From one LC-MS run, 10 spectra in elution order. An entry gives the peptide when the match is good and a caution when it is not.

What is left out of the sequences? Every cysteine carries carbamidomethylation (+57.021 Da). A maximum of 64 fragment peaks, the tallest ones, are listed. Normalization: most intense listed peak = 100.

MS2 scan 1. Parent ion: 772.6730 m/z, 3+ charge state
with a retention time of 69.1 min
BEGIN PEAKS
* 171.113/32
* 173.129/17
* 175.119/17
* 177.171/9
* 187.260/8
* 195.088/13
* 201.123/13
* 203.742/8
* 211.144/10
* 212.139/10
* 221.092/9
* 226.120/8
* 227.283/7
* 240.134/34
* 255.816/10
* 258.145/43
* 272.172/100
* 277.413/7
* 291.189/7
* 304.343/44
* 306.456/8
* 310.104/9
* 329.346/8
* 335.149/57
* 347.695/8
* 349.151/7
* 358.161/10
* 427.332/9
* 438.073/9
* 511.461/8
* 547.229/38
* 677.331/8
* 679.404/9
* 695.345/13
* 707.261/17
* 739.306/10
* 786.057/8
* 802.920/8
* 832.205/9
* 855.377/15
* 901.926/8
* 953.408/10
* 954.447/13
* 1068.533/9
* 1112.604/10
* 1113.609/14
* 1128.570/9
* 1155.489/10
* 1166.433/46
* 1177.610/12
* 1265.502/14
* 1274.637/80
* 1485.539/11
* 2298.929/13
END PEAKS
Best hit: IGSIVEEGEHVGESWCPDCR
Probability correct: 90%
Not ruled out: -
Mods: only the fixed ones
Chemical formula: C96H146N28O35S2
Mass error: +1.1 ppm
Measured neutral mass: 2314.997 Da
Peptide ends: one end was not made by the enzyme
Peaks accounted for: 171.113 is b2 | 175.119 is y1 | 240.134 is b3-H2O | 258.145 is b3 | 335.149 is y2 | 358.161 is internal VEE | 547.229 is y4 | 707.261 is y5 | 1166.433 is y9 | 1265.502 is y10

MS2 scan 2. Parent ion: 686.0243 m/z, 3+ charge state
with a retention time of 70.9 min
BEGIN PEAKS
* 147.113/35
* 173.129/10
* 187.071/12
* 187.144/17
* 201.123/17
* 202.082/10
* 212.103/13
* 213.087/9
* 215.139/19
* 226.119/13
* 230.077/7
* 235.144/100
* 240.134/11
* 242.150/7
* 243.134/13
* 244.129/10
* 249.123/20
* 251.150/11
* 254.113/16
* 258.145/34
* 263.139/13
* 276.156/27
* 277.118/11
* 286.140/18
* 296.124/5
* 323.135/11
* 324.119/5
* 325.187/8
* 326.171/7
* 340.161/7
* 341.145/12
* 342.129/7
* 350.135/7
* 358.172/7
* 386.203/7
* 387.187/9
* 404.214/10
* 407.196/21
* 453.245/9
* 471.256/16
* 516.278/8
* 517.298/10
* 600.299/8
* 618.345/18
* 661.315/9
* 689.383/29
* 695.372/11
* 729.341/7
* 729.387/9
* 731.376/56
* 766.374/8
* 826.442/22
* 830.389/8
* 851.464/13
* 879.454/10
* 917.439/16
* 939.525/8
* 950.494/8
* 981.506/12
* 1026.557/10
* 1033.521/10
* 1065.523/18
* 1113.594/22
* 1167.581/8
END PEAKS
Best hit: NDKLEETISSLHATIQEK
Probability correct: 75%
Not ruled out: -
Measured neutral mass: 2055.051 Da
Peaks accounted for: 147.113 is y1 | 202.082 is a2 | 230.077 is b2 | 258.145 is y2-H2O | 276.156 is y2 | 340.161 is b3-H2O | 341.145 is b3-NH3 | 358.172 is b3 | 386.203 is y3-H2O | 387.187 is y3-NH3 | 404.214 is y3 | 453.245 is b4-H2O | 471.256 is b4 | 517.298 is y4 | 600.299 is b5 | 618.345 is y5 | 689.383 is y6 | 729.341 is b6 | 826.442 is y7 | 830.389 is b7 | 939.525 is y8 | 1026.557 is y9 | 1113.594 is y10

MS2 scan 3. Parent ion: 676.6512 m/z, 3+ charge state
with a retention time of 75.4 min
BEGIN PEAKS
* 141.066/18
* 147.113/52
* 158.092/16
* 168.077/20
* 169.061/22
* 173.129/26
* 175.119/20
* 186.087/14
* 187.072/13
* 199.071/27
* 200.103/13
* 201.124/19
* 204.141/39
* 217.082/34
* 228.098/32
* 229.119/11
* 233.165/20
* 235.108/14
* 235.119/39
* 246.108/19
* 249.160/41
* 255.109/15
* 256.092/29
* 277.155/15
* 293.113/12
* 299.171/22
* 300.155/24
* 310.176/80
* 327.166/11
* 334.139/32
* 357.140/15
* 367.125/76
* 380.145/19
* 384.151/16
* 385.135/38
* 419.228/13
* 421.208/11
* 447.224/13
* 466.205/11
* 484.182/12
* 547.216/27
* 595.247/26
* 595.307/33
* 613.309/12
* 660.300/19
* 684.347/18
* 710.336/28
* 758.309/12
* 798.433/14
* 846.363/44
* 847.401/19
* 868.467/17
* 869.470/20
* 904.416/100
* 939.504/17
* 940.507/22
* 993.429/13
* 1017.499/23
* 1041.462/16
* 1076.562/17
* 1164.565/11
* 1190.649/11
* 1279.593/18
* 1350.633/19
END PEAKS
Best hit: QGSEYIADFIGHDGVEYK
Probability correct: 99%
Not ruled out: -
Mods: none
Chemical formula: C91H130N22O31
Mass error: +2.2 ppm
Measured neutral mass: 2026.932 Da
Peptide ends: one end was not made by the enzyme
Peaks accounted for: 147.113 is y1 | 158.092 is a2 | 168.077 is b2-H2O | 169.061 is b2-NH3 | 186.087 is b2 | 187.072 is internal AD | 199.071 is internal SE-H2O | 201.124 is internal VE-CO | 217.082 is internal SE | 229.119 is internal VE | 249.160 is internal YI-CO | 255.109 is b3-H2O | 256.092 is b3-NH3 | 277.155 is internal YI | 293.113 is internal EY | 300.155 is internal IAD | 310.176 is y2 | 334.139 is internal ADF | 380.145 is internal SEY | 384.151 is b4-H2O | 385.135 is b4-NH3 | 421.208 is y3-H2O | 447.224 is internal IADF | 547.216 is b5-H2O | 595.307 is y5 | 660.300 is b6-H2O | 710.336 is y6 | 846.363 is b8-H2O | 847.401 is y7 | 904.416 is y8 | 993.429 is b9-H2O | 1017.499 is y9 | 1164.565 is y10 | 1279.593 is y11 | 1350.633 is y12

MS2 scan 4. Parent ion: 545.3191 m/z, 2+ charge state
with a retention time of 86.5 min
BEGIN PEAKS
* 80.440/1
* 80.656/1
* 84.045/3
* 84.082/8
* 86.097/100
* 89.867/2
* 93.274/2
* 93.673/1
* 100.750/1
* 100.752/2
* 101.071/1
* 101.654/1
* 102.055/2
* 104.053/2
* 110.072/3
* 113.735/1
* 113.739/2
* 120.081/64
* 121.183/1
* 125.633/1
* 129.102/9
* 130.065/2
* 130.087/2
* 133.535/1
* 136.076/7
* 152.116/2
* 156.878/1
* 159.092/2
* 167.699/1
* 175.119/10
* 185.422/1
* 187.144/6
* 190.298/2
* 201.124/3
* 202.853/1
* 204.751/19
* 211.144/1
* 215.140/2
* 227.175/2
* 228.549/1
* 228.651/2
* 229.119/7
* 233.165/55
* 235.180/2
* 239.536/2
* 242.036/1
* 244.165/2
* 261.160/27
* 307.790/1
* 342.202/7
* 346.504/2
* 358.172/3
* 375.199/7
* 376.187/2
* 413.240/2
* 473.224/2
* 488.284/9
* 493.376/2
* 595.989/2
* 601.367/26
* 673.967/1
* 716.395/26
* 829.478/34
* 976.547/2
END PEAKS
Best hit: LFIDLIAER
Probability correct: 98%
Not ruled out: -
Mods: none
Chemical formula: C51H84N12O14
Mass error: +0.6 ppm
Measured neutral mass: 1088.624 Da
Peptide ends: one end was not made by the enzyme
Peaks accounted for: 84.045 is immonium E-H2O | 86.097 is immonium L/I | 102.055 is immonium E | 120.081 is immonium F | 175.119 is y1 | 201.124 is internal ID-CO | 227.175 is internal LI | 229.119 is internal ID | 233.165 is a2 | 261.160 is b2 | 342.202 is internal IDL | 358.172 is y3-NH3 | 375.199 is y3 | 376.187 is internal FID | 413.240 is internal DLIA | 488.284 is y4 | 601.367 is y5 | 716.395 is y6 | 829.478 is y7 | 976.547 is y8

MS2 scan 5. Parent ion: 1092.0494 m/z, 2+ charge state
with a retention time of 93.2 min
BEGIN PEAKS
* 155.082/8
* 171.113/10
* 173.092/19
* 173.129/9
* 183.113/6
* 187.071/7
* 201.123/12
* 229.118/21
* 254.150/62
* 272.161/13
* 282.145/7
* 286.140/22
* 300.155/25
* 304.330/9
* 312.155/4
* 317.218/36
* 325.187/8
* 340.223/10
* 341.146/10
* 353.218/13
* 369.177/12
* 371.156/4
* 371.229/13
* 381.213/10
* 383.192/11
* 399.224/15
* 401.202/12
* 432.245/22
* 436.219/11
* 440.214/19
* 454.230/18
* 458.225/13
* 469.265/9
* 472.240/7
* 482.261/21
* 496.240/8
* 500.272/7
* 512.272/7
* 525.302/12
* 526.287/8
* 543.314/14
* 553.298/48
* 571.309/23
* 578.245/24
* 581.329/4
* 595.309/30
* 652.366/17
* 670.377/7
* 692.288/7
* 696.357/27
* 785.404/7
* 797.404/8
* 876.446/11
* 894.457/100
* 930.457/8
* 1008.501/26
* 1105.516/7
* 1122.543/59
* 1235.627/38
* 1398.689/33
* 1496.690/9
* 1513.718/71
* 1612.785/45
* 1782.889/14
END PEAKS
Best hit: unknown
Measured neutral mass: 2182.084 Da

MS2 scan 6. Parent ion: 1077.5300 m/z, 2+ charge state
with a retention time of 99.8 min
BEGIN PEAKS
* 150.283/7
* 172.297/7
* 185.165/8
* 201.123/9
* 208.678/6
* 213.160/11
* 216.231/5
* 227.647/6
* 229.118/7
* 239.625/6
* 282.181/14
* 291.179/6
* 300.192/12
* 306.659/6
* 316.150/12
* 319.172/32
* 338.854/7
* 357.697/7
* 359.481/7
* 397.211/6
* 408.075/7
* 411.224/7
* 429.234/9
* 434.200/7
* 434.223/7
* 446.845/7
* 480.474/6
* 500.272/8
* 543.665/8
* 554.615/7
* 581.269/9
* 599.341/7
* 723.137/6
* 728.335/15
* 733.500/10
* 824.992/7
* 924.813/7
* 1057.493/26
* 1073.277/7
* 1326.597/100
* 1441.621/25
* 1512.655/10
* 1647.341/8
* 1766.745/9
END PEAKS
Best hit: IVSLDLADPGDSLEFFDSGR as its M+1 isotope
Probability correct: 99%
Not ruled out: -
Mods: none
Chemical formula: C95H145N23O34
Measured neutral mass: 2153.045 Da (M+1 peak)
Peaks accounted for: 185.165 is a2 | 201.123 is internal SL | 213.160 is b2 | 229.118 is internal LD | 282.181 is b3-H2O | 300.192 is b3 | 316.150 is internal SLD | 319.172 is y3 | 397.211 is internal LADP | 429.234 is internal SLDL | 434.200 is y4 | 581.269 is y5 | 728.335 is y6 | 1057.493 is y9 | 1326.597 is y12 | 1441.621 is y13 | 1512.655 is y14

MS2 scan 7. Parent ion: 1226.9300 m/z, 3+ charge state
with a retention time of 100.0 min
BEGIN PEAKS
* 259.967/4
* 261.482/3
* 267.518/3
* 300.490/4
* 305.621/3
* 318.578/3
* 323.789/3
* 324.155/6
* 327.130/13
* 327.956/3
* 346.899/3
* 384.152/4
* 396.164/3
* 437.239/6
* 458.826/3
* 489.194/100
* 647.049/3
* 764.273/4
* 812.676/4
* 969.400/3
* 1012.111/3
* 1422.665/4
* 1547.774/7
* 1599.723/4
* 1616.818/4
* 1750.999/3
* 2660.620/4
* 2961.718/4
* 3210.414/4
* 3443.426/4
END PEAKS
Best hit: GEDGEFEPVVIAPLSTPPELPDVMKPQDSIPGGDGS as its M+2 isotope
Probability correct: 60%
Not ruled out: -
Measured neutral mass: 3677.768 Da (M+2 peak)
Peaks accounted for: 324.155 is internal PPE | 327.130 is internal PGGD | 384.152 is internal PGGDG | 437.239 is internal PPEL | 489.194 is y6 | 764.273 is b7 | 1599.723 is y16

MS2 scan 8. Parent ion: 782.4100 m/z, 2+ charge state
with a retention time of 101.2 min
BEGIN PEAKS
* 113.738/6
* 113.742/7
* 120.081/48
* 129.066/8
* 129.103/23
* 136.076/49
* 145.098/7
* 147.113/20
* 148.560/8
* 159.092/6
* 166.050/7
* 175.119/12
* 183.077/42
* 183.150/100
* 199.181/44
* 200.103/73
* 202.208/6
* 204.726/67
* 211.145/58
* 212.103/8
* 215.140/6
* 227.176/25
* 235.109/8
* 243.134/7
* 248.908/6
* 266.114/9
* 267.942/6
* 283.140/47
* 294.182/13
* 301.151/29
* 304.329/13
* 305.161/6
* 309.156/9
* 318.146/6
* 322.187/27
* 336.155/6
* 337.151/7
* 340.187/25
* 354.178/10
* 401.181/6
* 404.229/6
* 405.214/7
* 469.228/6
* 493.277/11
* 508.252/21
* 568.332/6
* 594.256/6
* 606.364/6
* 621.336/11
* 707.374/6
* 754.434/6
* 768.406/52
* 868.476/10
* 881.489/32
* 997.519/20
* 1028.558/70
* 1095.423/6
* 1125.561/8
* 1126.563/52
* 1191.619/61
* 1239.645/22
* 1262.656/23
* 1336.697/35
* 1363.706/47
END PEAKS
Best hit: AQTAYFIFLGEFR as its M+1 isotope
Probability correct: 99%
Not ruled out: -
Mods: none
Chemical formula: C76H107N17O19
Measured neutral mass: 1562.805 Da (M+1 peak)
Peaks accounted for: 120.081 is immonium F | 136.076 is immonium Y | 175.119 is y1 | 183.077 is b2-NH3 | 200.103 is b2 | 235.109 is internal AY | 283.140 is b3-H2O | 301.151 is b3 | 305.161 is y2-NH3 | 318.146 is internal TAY-H2O | 322.187 is y2 | 336.155 is internal TAY | 354.178 is b4-H2O | 508.252 is y4 | 621.336 is y5 | 768.406 is y6 | 881.489 is y7 | 1028.558 is y8 | 1191.619 is y9 | 1262.656 is y10 | 1363.706 is y11

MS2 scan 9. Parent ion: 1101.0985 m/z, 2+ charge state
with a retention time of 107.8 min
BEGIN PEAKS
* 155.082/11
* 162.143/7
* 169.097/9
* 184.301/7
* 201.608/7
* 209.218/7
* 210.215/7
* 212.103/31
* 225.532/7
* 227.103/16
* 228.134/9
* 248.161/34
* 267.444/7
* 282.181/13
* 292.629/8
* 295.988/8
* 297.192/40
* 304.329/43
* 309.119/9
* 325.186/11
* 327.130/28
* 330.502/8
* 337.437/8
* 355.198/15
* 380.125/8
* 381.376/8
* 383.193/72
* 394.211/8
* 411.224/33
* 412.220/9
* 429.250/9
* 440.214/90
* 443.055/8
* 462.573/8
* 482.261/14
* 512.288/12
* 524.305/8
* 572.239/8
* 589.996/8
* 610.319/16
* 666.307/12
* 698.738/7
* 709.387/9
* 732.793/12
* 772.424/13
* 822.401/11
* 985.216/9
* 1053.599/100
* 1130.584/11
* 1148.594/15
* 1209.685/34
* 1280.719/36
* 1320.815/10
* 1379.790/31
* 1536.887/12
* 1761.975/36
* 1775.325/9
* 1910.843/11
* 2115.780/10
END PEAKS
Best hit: GPGLDPEGVVAGVPALFTIYTK
Probability correct: 75%
Not ruled out: -
Measured neutral mass: 2200.182 Da
Peaks accounted for: 155.082 is b2 | 169.097 is internal PA | 212.103 is b3 | 227.103 is internal PE | 228.134 is internal VAG | 248.161 is y2 | 282.181 is internal PAL | 297.192 is a4 | 325.186 is b4 | 383.193 is internal PGLD | 411.224 is y3 | 412.220 is a5 | 429.250 is internal PALF | 440.214 is b5 | 482.261 is internal PEGVV | 524.305 is y4 | 666.307 is b7 | 772.424 is y6 | 822.401 is b9 | 1053.599 is y9 | 1130.584 is b13-H2O | 1148.594 is b13 | 1209.685 is y11 | 1280.719 is y12 | 1379.790 is y13 | 1761.975 is y17

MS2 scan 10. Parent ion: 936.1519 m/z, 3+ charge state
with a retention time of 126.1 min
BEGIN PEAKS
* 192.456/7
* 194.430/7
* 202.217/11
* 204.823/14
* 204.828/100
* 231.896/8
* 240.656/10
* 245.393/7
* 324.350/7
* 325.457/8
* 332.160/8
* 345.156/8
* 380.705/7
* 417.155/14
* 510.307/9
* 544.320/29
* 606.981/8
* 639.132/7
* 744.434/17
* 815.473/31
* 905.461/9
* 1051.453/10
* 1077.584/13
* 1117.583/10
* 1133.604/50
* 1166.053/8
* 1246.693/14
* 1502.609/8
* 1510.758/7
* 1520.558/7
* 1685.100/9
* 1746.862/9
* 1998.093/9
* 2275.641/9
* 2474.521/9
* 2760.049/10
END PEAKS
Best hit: CGQAVSVSDFPLWLLGNFATVQQVR(+14.02)
Probability correct: 35%
Not ruled out: -
Measured neutral mass: 2805.434 Da
Peaks accounted for: 417.155 is b4 | 510.307 is internal PLWL | 544.320 is y4 | 744.434 is y6 | 815.473 is y7 | 1051.453 is b10 | 1133.604 is y10 | 1246.693 is y11

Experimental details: Protease: trypsin. Instrument | Q Exactive.